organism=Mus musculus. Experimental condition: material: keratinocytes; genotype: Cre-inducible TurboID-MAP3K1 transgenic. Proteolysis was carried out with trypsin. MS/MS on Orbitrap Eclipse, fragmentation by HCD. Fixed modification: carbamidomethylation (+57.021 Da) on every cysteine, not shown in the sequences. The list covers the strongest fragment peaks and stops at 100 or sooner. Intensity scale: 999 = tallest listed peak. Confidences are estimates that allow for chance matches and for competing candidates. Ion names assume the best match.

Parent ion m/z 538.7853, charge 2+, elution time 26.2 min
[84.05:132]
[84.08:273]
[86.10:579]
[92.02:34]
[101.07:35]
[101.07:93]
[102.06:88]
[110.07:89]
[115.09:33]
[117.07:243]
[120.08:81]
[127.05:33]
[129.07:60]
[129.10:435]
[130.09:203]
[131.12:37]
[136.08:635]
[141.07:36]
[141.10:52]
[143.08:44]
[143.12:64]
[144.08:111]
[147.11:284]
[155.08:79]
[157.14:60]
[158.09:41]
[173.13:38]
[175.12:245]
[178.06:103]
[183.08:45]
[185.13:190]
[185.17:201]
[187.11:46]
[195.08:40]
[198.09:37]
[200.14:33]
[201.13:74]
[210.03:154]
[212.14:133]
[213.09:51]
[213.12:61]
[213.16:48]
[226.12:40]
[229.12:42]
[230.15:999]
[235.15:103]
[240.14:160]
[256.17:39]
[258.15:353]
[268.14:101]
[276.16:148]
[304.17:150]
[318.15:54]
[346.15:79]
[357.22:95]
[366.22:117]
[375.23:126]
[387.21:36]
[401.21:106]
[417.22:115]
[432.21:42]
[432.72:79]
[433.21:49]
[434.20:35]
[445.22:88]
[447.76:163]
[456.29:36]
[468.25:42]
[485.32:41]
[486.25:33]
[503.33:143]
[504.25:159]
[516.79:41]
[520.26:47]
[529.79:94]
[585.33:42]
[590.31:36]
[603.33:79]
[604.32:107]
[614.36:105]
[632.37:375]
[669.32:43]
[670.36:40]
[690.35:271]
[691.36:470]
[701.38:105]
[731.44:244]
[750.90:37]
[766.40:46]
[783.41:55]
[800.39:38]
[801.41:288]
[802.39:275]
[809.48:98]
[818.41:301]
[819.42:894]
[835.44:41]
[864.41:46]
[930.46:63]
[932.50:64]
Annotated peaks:
147.11: y1
276.16: y2
375.23: y3
503.33: y4
632.37: y5
731.44: y6
366.22: y6++
447.76: y7++
183.08: b2
346.15: b3
445.22: b4
930.46: b8
129.10: y1-H2O
130.09: y1-NH3
258.15: y2-H2O
357.22: y3-H2O
485.32: y4-H2O
614.36: y5-H2O
783.41: b7-H2O
84.05: a1
155.08: a2
318.15: a3
417.22: a4
529.79: precursor-H2O++
456.29: int VEKV
84.08: imm. K-NH3
101.07: imm. Q
102.06: imm. E
136.08: imm. Y
Likeliest peptide: [Gln->pyro-Glu]-QAYVEKVEK (0.99)
Elemental formula: C49H77N11O16
Monoisotopic mass: 1075.5550 Da
Precursor error: +1.0 ppm
Intensity explained: 35%
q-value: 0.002
Protein's organism: Mus musculus
Measured neutral mass: 1075.556 Da
Residues the ladder does not order: Q1-A2